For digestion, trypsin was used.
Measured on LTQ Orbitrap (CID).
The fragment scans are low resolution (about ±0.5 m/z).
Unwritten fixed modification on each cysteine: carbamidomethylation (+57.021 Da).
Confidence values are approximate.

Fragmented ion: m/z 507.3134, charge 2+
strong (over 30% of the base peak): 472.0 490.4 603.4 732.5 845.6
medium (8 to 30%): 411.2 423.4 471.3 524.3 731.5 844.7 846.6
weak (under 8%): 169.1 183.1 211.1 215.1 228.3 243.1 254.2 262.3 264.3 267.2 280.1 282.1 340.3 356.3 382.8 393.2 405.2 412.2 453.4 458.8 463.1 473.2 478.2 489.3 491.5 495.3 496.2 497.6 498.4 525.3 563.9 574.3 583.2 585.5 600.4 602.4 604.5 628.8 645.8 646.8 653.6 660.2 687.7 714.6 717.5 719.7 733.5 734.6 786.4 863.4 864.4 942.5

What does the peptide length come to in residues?
Residue count: 9.

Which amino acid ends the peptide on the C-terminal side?
Lysine, symbol K.

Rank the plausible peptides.
APIEIPLEK(+4), probability 0.99

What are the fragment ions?
169.1  b2
282.1  b3
411.2  b4
412.2  b4 M+1
423.4  y7 2+
472.0  y8 2+
490.4  y4
491.5  y4 M+1
498.4  p-H2O 2+
524.3  b5
525.3  b5 M+1
585.5  y5-H2O
603.4  y5
604.5  y5 M+1
714.6  y6-H2O
732.5  y6
733.5  y6 M+1
845.6  y7
846.6  y7 M+1
863.4  b8
864.4  b8 M+1
942.5  y8

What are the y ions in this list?
y4, y5, y6, y7 and y8.

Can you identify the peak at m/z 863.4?
m/z 863.4 is b8: the first 8 residues (APIEIPLE), charge 1+.

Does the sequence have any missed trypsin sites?
It has none.